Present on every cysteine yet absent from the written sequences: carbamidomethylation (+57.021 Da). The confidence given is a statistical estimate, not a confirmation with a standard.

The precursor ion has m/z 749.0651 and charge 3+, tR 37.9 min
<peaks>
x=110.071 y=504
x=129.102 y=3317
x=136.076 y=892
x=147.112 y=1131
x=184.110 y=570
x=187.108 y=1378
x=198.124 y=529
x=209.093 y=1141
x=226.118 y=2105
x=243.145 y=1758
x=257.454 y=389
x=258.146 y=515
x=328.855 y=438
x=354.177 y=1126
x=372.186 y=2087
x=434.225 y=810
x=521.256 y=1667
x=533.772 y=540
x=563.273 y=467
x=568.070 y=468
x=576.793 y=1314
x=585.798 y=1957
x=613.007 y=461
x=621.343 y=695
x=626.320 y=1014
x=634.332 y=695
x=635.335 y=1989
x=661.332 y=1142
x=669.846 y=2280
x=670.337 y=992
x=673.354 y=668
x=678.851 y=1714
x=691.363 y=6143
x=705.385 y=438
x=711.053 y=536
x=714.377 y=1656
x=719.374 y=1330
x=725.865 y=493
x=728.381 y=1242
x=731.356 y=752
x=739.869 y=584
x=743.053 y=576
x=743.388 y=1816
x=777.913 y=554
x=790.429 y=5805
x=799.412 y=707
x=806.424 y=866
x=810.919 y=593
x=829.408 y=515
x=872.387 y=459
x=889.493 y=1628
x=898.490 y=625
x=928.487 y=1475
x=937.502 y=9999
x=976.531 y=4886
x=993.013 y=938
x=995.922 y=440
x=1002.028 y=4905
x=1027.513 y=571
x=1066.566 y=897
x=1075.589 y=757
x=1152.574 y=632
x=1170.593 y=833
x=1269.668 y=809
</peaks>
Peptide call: NKEPRPPSYTVSVVGLSGTEK (0.99)
Molecular formula: C98H161N27O33 | Calculated mass: 2244.1750 Da | Precursor error: -0.7 ppm | Explained intensity: 83% | Cleavages seen: 13 of 20 | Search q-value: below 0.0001
What each peak is: [(937.502, "y18(2+)"), (691.363, "y7"), (790.429, "y8"), (1002.028, "y19(2+)"), (976.531, "y10"), (129.102, "y1-H2O"), (669.846, "b12-H2O(2+)"), (226.118, "b2-NH3"), (372.186, "b3"), (635.335, "b11(2+)"), (585.798, "b10(2+)"), (743.388, "prec-NH3(3+)"), (243.145, "b2"), (678.851, "b12(2+)"), (521.256, "y5"), (889.493, "y9"), (928.487, "y18-H2O(2+)"), (187.108, "internal VS"), (719.374, "b13-H2O(2+)"), (576.793, "b10-H2O(2+)"), (728.381, "b13(2+)"), (147.112, "y1"), (354.177, "b3-H2O"), (626.320, "b11-H2O(2+)"), (670.337, "b12-NH3(2+)"), (993.013, "y19-H2O(2+)"), (136.076, "Imm-Y"), (806.424, "b15(2+)"), (1170.593, "b10"), (434.225, "y4"), (1269.668, "b11"), (1075.589, "y11"), (634.332, "y6"), (673.354, "y7-H2O"), (1152.574, "b10-H2O"), (810.919, "y16(2+)"), (743.053, "prec-H2O(3+)"), (777.913, "b14(2+)"), (711.053, "y20(3+)"), (258.146, "y2-H2O")]

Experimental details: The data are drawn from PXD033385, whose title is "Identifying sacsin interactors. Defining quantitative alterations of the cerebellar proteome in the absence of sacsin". Organisms in this study: Homo sapiens and Mus musculus. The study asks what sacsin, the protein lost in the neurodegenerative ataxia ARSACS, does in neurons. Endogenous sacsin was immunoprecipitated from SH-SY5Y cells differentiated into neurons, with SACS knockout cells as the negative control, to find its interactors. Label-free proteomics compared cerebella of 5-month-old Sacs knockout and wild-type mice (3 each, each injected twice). Sample conditions: strain: C57BL/6; material: cerebellum; genotype: wild type; extract: whole tissue lysate (8 M urea); method: Orbitrap Exploris 480. Proteins were cut into peptides with trypsin. The technique used to fragment the peptides was HCD.